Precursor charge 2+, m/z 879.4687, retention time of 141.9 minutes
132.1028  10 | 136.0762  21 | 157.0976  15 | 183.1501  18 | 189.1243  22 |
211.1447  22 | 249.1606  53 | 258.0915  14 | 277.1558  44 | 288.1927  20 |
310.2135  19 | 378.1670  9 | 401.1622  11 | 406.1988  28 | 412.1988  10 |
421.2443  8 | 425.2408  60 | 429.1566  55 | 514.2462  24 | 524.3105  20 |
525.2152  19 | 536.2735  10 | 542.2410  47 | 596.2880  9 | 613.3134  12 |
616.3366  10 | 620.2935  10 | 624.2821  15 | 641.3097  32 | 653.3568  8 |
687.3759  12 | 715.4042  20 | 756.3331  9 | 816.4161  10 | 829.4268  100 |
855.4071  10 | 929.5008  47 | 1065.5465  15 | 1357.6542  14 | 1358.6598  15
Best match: YIEPIVDVPC[Carbamidomethyl]GNIVGL
Conf.: 99%
Precursor error: +9.0 ppm
Explained intensity: 78%
Backbone bonds with an ion: 9 of 15
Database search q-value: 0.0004
Protein match: Tr-type G domain-containing protein (NEMVEDRAFT_v1g162182, A7RSB9)
Location: 429-444
Protein's organism: Nematostella vectensis
Observed mass: 1756.923 Da
Cleavage: one end was not made by the enzyme
Identified fragments: y8 (829.4268), int PIVD (425.2408), int PC[Carbamidomethyl]GN (429.1566), a2 (249.1606), int PC[Carbamidomethyl]GNI (542.2410), b8 (929.5008), b2 (277.1558), int PC[Carbamidomethyl]GNIV (641.3097), b3 (406.1988), int PI (211.1447), y2 (189.1243), imm Y (136.0762), int PIVDV (524.3105), y3 (288.1927), b6 (715.4042), int PIV (310.2135), int PI-CO (183.1501), int VG (157.0976), b12 iso1 (1358.6598), b12 (1357.6542), int PC[Carbamidomethyl] (258.0915), y1 (132.1028), b5 (616.3366)

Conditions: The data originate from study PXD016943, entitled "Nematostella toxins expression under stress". Species sampled: Nematostella vectensis. The sample: material: whole polyps (3 females pooled); strain: North Carolina population; treatment: control (20 °C, normal conditions). Proteolysis was carried out with trypsin. MS instrument: Q Exactive | fragmentation: HCD.